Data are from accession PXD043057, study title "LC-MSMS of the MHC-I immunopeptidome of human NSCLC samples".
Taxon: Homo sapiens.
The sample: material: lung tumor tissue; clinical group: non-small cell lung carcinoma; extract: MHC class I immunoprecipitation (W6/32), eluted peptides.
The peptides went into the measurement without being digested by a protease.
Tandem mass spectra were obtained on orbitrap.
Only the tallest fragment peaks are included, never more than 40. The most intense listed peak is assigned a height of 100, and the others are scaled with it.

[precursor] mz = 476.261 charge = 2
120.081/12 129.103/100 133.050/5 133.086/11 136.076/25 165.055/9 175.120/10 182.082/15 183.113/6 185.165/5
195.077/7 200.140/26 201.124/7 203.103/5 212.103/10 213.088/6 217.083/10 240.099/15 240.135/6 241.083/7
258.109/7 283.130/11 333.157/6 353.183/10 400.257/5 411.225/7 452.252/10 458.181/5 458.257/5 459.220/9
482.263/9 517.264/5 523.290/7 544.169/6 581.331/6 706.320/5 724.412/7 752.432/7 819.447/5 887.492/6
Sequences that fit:
#1 QEIVAKTY	0.99
Molecular formula: C43H70N10O14
Bond coverage: 6 of 7
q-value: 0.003
From protein: Phosphatidylinositol 4,5-bisphosphate 3-kinase catalytic subunit gamma isoform (PIK3CG, P48736)
Protein positions: 601-608
Precursor neutral mass: 950.507 Da
Order not fixed by the main ion series: Q1-E2
Marked peaks:
182.08: y1
283.13: y2
411.23: y3
482.26: y4
581.33: y5
258.11: b2
240.10: b2-H2O
241.08: b2-NH3
353.18: b3-H2O
452.25: b4-H2O
523.29: b5-H2O
752.43: b7-H2O
400.26: internal VAKT
136.08: imm Y